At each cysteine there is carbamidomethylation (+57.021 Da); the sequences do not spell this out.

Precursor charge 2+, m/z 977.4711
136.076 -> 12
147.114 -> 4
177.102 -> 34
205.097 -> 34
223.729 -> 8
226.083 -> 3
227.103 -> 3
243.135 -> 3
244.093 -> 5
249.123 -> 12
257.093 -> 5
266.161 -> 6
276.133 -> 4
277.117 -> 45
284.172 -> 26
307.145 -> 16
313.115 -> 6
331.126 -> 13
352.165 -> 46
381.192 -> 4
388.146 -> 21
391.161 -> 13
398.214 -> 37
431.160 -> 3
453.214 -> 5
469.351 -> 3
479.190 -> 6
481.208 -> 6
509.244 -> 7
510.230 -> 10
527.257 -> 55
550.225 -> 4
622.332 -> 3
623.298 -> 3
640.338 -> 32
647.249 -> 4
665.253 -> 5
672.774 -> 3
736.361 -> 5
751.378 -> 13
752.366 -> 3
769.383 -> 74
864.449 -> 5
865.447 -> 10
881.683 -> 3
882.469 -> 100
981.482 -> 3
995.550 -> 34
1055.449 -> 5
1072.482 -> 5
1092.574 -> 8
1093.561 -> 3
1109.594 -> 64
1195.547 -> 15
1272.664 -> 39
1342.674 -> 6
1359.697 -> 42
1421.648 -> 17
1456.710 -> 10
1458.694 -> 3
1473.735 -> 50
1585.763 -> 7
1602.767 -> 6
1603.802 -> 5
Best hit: GFFENSYNIIEIENHK
Conf.: secure
Calculated monoisotopic mass: 1952.9268 Da | Error: +0.4 ppm | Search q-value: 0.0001 | Protein match: Putative metallophosphoesterase (NVIE_028520, A0A060HUL4) | Location: 207-222 | Species: Nitrososphaera viennensis | Residues whose order the peaks leave open: G1-F2
Assignments:
136.076 → imm. Y
147.114 → y1
177.102 → a2
205.097 → b2
226.083 → internal EN-18
243.135 → internal IE
244.093 → internal EN
249.123 → internal FE-28
266.161 → y2-18
277.117 → internal FE
284.172 → y2
313.115 → internal ENS-18
331.126 → internal ENS
352.165 → b3
381.192 → y3-17
391.161 → internal FEN
398.214 → y3
453.214 → a4
479.190 → internal NSYN
481.208 → b4
509.244 → y4-18
510.230 → y4-17
527.257 → y4
622.332 → y5-18
640.338 → y5
665.253 → b6-17
751.378 → y6-18
769.383 → y6
864.449 → y7-18
865.447 → y7-17
882.469 → y7
995.550 → y8
1055.449 → b9-17
1072.482 → b9
1092.574 → y9-17
1109.594 → y9
1272.664 → y10
1342.674 → y11-17
1359.697 → y11
1456.710 → y12-17
1473.735 → y12
1585.763 → y13-17
1602.767 → y13

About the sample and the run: Organism of origin: Nitrososphaera viennensis EN76. The sample: strain: EN76; material: cells; treatment: copper limitation (TETA chelator); time: 13 days; extract: TRIzol protein extract. Protease: trypsin. Note that the instrument was Q Exactive Plus. Peaks come from MaxQuant's processed lists, in which most multiply charged fragments are given as 1+.